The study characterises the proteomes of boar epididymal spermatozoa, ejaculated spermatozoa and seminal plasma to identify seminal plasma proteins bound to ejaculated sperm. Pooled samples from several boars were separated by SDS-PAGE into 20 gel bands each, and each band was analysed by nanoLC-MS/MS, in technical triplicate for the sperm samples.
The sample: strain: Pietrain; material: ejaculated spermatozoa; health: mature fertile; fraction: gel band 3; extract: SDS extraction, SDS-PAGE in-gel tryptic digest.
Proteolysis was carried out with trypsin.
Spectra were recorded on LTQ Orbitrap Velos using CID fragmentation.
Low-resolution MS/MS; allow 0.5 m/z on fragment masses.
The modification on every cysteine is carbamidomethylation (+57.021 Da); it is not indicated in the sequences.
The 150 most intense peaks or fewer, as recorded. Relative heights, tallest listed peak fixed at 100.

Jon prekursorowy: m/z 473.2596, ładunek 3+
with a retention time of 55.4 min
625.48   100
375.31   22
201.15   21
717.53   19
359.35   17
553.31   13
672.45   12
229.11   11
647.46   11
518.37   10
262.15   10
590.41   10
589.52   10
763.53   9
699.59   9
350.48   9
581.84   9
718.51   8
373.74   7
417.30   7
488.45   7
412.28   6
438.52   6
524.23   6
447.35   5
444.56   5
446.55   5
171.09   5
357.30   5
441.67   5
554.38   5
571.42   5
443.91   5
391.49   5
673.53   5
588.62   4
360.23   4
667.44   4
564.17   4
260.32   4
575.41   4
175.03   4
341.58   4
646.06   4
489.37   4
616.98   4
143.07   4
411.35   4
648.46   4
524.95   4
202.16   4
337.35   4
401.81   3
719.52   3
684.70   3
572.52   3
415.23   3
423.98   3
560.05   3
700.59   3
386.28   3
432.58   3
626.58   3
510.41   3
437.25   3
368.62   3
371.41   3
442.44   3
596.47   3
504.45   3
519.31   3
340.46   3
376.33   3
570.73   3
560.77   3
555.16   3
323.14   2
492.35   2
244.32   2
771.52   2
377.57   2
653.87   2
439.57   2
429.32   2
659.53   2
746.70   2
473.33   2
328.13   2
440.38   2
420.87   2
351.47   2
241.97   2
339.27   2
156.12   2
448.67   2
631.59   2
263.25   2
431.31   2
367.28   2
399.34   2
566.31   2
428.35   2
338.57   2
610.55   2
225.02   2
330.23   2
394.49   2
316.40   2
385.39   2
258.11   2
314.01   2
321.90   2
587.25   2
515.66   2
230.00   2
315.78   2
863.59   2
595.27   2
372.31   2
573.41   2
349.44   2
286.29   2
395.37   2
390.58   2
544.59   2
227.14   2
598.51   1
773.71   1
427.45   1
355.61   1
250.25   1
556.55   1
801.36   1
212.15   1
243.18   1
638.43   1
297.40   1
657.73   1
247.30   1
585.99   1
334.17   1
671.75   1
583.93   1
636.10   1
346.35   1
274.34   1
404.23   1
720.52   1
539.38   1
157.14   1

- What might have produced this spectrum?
    QIDSQKETLLSR - 99%

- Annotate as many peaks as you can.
  y2	262.15
b3-H2O	339.27
y3	375.31
y3 13C	376.33
y4	488.45
y5	589.52